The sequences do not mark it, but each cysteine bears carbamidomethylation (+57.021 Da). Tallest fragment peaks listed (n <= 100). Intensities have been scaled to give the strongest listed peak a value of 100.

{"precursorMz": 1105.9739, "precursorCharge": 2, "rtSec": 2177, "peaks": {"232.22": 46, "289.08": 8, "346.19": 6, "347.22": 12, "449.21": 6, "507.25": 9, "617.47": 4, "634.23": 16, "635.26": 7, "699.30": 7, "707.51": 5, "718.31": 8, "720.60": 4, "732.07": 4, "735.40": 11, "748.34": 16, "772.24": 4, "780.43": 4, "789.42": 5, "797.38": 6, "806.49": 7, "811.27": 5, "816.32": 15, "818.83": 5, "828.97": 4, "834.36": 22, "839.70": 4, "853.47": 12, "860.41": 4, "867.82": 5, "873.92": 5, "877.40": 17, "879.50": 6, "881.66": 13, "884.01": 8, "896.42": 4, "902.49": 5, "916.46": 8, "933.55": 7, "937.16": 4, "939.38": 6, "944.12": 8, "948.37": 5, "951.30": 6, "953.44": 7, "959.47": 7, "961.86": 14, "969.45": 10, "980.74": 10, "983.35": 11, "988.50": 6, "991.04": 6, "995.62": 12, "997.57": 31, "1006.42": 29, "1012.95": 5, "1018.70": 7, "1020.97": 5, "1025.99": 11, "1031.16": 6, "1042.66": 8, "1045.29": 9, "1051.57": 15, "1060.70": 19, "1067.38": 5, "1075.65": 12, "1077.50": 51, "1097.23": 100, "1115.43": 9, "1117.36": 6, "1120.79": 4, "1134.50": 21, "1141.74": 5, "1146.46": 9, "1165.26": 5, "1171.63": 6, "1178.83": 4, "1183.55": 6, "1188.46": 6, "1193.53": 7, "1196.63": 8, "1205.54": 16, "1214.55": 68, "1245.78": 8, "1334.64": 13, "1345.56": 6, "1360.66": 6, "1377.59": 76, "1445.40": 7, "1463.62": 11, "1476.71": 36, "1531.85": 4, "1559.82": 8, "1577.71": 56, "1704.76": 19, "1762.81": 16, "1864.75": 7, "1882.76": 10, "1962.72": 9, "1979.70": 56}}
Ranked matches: {"CGACGKTVYHAEEIQCN[+0.9840]GR": 0.99}
Mods: deamidation on N17; Elemental formula: C88H139N29O32S3; Error: +1.3 ppm; Intensity explained: 68%; Protein: Cysteine and glycine-rich protein 3 (CSRP3, A0A6J0SQ70); Organism: Pogona vitticeps; Observed mass: 2209.933 Da
Peaks accounted for: {"1097.23": "precursor-H2O++", "1377.59": "y11+", "1214.55": "y10+", "1577.71": "y13+", "1979.70": "b17+", "1077.50": "y9+", "232.22": "y2+", "1476.71": "y12+", "997.57": "y17++ or b9+", "1006.42": "y8+", "834.36": "b8+", "1134.50": "b10+", "1704.76": "b15+", "877.40": "y7+", "748.34": "y6+", "634.23": "b6+", "1762.81": "y15+", "1205.54": "b11+", "816.32": "b8-H2O+", "961.86": "y16++", "1334.64": "b12+", "853.47": "y14++", "347.22": "y3+", "1025.99": "y18++", "1463.62": "b13+", "735.40": "b7+", "969.45": "a9+", "1962.72": "b17-NH3+", "507.25": "y4+", "718.31": "b7-NH3+", "289.08": "b3+", "806.49": "a8+", "635.26": "y5+", "1864.75": "b16+", "449.21": "b4+", "1188.46": "b11-NH3+", "1360.66": "y11-NH3+", "789.42": "y13++", "860.41": "y7-NH3+"}

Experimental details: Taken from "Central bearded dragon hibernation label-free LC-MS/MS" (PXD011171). Sample: Pogona vitticeps. Digestion enzyme: trypsin. The mass spectrometer was Orbitrap Fusion Lumos. Fragment m/z values are accurate only to about 0.5.